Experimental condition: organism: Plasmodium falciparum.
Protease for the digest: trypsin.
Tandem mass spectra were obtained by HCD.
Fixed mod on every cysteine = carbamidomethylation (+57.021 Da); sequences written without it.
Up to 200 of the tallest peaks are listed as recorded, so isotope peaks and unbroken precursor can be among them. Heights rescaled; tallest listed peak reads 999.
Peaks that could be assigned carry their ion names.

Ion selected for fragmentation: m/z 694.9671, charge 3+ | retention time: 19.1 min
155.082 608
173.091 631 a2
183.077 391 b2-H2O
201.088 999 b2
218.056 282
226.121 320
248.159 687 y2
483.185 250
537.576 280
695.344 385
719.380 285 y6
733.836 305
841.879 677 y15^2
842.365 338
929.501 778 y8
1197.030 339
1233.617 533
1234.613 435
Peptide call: EAAEGCSTGMCPLKNNDTK
Chance of being right: 0.90
Also possible: nothing close
Modifications: only the fixed ones | Explained intensity: 52% | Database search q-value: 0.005 | Order not shown by the fragments: E1-A2, A3-E4, G5-C11, P12-L13, K14-D17, T18-K19